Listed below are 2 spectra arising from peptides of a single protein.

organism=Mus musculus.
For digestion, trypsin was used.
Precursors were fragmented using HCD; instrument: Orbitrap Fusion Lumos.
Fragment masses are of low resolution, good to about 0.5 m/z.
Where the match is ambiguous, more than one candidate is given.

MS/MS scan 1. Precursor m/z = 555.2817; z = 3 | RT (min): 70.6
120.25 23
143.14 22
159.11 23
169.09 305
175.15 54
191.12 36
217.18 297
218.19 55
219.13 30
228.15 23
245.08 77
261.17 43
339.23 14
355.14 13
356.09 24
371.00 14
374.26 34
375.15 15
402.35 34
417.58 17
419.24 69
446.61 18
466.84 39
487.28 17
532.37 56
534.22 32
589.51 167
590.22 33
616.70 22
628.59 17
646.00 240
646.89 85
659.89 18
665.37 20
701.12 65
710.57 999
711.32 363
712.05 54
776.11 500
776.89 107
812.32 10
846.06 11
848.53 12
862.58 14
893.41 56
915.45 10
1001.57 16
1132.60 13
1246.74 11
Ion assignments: y(1)+ +R (175.15), y(3)+ +MI (419.24), y(4)+ +D (534.22), y(7)++ +EIR (466.84), y(8)++ +M (532.37), y(9)++ +N (589.51), y(10)++ +L (646.00), y(11)++ +E (710.57), y(12)++ +M (776.11), b(2)+ +LM (245.08), b(3)+ +E (374.26), b(4)+ +L (487.28), b(3)-H2O+ (356.09), a(2)+ (217.18)
Leading candidate: LMELNMEIRDMIR
Certainty: confident
Runners-up: n/a

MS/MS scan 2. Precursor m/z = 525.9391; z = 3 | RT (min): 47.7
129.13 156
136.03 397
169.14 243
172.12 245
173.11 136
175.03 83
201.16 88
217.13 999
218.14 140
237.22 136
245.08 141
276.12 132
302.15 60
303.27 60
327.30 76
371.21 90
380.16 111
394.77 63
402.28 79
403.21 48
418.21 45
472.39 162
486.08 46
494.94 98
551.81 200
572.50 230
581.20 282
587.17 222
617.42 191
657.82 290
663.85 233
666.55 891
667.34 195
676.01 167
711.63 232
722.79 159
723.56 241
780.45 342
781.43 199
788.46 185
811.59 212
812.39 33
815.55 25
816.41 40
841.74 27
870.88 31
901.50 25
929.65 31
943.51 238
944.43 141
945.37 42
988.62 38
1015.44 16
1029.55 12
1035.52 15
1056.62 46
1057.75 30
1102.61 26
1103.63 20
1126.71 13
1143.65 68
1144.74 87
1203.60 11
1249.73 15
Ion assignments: y(3)+ +VRK (402.28), y(5)+ +SQ (617.42), y(6)+ +Y (780.45), y(7)+ +Y (943.51), y(7)++ (472.39), y(8)+ +L (1056.62), y(9)+ +S (1143.65), y(9)++ (572.50), y(11)++ +GM (666.55), y(12)++ +I (722.79), b(2)+ +MI (245.08), b(3)+ +G (302.15), y(1)-H2O+ (129.13), a(2)+ (217.13), imm. Y (136.03), y(6)+ iso1 (781.43), y(7)+ iso1 (944.43), y(8)+ iso1 (1057.75)
Leading candidate: MIGMSLYYSQVRK
Certainty: confident
Runners-up: n/a

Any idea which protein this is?
Protein furry homolog (Fry, E9Q8I9).